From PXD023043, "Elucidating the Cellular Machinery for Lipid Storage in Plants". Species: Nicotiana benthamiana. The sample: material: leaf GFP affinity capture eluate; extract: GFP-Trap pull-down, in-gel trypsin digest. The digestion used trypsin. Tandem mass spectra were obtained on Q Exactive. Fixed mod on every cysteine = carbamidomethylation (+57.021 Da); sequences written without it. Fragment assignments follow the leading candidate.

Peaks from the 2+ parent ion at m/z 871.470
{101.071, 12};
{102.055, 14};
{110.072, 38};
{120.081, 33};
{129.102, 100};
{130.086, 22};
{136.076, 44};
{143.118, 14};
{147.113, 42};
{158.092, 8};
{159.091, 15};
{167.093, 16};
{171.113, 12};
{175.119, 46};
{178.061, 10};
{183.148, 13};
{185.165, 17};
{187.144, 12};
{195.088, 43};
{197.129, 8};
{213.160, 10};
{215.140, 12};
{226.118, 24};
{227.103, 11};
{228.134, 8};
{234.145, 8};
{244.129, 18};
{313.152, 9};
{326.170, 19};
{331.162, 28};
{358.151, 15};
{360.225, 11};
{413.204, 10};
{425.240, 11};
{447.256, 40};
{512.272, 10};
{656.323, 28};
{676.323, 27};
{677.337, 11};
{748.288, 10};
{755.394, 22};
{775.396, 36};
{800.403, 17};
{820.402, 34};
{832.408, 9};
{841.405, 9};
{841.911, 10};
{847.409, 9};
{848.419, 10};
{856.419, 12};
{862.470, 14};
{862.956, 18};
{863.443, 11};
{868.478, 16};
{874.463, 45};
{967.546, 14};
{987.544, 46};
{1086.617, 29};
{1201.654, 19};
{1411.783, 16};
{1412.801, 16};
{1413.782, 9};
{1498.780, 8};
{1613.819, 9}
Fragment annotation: [(147.113, "y(1)+"), (360.225, "y(4)+"), (447.256, "y(5)+"), (676.323, "y(7)+"), (775.396, "y(8)+"), (874.463, "y(9)+"), (987.544, "y(10)+"), (1086.617, "y(11)+"), (1201.654, "y(12)+"), (1411.783, "y(14)+"), (244.129, "b(2)+"), (331.162, "b(3)+"), (656.323, "b(6)+"), (755.394, "b(7)+"), (868.478, "b(8)+"), (967.546, "b(9)+"), (129.102, "y(1)-H2O+"), (130.086, "y(1)-NH3+"), (226.118, "b(2)-H2O+"), (227.103, "b(2)-NH3+"), (313.152, "b(3)-H2O+"), (862.470, "precursor-H2O++"), (862.956, "precursor-NH3++"), (185.165, "VI-CO internal"), (213.160, "VI internal"), (326.170, "PLD internal"), (413.204, "DSPL internal"), (425.240, "PLDV internal")]
Candidate peptides:
* KDSPLDVIVVNDSGGVK	high, 99%
Elemental formula: C75H128N20O27; Backbone bonds with an ion: 11 of 16; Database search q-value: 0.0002; Observed mass: 1740.925 Da; Order not shown by the fragments: K1-D2, P4-L5, N11-D12, G14-V16